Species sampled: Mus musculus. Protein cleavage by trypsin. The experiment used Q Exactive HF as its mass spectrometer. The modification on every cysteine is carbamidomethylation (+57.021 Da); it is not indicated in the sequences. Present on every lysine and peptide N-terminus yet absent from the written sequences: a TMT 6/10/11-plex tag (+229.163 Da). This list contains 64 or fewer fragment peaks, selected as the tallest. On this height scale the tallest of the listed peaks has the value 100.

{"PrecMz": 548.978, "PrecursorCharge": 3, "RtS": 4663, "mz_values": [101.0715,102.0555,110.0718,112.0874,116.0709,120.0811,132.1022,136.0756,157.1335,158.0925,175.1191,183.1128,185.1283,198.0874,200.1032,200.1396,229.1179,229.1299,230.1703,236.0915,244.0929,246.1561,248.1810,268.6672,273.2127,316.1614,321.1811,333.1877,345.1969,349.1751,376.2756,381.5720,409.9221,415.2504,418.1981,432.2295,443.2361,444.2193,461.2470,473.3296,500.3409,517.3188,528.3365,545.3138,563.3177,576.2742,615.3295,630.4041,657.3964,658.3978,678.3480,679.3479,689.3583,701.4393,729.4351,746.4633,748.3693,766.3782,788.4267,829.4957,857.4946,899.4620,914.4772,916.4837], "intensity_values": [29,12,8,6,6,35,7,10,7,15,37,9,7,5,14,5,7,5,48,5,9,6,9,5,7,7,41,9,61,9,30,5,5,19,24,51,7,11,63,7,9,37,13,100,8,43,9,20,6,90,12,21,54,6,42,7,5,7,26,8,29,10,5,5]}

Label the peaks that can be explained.
  175.1191 y1
  246.1561 y2
  333.1877 y3
  461.2470 y4
  576.2742 y5
  689.3583 y6
  788.4267 y7
  916.4837 y8
  345.1969 b1
  432.2295 b2
  545.3138 b3
  658.3978 b4
  729.4351 b5
  857.4946 b6
  158.0925 y1-17
  229.1299 y2-17
  316.1614 y3-17
  443.2361 y4-18
  444.2193 y4-17
  899.4620 y8-17
  517.3188 a3
  630.4041 a4
  701.4393 a5
  829.4957 a6
  157.1335 internal LA-28
  185.1283 internal LA
  200.1032 internal AQ
  229.1179 internal LD
  244.0929 internal DQ
  101.0715 imm(Q)
  112.0874 imm(R-17)
  230.1703 intact tag

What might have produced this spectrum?
N(+0.98)SILAQVLDQSAR
P(correct): 0.99

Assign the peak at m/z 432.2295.
The ion observed at m/z 432.2295 is b2. It represents the first 2 residues (NS), charge 1+.

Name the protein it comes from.
Programmed cell death protein 5 (Pdcd5, P56812), residues 41 to 53.